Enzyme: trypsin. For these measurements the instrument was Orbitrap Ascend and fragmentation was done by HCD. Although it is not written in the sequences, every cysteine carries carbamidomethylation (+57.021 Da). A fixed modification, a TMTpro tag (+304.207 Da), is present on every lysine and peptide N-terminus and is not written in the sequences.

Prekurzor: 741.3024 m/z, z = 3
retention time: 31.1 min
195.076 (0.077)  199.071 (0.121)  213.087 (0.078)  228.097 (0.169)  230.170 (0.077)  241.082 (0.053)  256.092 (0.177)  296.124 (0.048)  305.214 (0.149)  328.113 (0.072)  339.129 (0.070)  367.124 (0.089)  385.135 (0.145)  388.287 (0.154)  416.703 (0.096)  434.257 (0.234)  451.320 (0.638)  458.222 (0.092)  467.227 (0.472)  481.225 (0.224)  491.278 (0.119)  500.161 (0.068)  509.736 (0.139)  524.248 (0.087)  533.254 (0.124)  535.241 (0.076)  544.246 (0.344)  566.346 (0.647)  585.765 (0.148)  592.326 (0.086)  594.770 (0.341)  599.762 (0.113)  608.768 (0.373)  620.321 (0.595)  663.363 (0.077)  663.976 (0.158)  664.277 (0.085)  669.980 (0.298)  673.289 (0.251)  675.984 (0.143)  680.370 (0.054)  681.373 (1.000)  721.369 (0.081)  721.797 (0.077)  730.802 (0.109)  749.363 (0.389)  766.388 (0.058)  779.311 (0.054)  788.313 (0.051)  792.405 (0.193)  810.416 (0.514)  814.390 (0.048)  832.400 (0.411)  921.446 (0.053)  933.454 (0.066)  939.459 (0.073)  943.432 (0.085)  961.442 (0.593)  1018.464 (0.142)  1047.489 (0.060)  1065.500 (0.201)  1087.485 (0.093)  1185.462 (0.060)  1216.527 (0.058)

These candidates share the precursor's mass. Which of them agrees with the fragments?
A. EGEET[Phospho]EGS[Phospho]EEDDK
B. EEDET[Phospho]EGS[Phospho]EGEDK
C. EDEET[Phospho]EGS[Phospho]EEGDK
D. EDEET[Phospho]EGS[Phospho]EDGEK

A fits best. Looking at matched b and y ions, we get 9 for A, 3 for B, 3 for C and 2 for D.

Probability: 99%
Peaks accounted for: {"451.320": "y1+", "566.346": "y2+", "681.373": "y3+", "810.416": "y4+", "939.459": "y5+", "434.257": "b1+", "491.278": "b2+", "620.321": "b3+", "749.363": "b4+", "663.363": "y3-H2O+", "792.405": "y4-H2O+", "921.446": "y5-H2O+", "1065.500": "y7-H3PO4+", "533.254": "y7-H3PO4++", "832.400": "b5-H3PO4+", "961.442": "b6-H3PO4+", "1018.464": "b7-H3PO4+", "1185.462": "b8-H3PO4+", "592.326": "a3+", "721.369": "a4+", "305.214": "intact tag"}